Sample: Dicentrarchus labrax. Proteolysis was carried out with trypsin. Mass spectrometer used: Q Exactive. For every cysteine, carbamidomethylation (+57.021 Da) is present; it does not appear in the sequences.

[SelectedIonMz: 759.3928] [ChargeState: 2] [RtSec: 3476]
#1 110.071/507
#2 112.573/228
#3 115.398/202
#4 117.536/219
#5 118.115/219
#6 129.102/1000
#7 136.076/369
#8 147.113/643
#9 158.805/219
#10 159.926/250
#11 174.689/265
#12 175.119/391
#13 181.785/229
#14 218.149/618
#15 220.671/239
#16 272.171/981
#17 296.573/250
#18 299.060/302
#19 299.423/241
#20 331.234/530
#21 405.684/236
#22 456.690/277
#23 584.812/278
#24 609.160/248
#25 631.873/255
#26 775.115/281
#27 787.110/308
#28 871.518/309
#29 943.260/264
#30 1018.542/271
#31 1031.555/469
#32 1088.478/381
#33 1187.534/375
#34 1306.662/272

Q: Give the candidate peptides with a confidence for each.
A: YVSHCLDAAAVLAK
Reliability: 99%

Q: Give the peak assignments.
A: 110.071 [immonium H] | 129.102 [y1-18] | 136.076 [immonium Y] | 147.113 [y1] | 218.149 [y2] | 331.234 [y3] | 584.812 [y11^2] | 871.518 [y9] | 1031.555 [y10] | 1088.478 [b10] | 1187.534 [b11]

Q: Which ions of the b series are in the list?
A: b10 and b11.

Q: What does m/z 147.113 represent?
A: For m/z 147.113, the assignment is y1: the last residue (K), charge 1+.

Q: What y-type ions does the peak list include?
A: y1, y2, y3, y9, y10 and y11.

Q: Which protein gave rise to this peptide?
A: Pyruvate dehydrogenase E1 component subunit beta (pdhb, A0A8P4KJZ4), residues 246 to 259.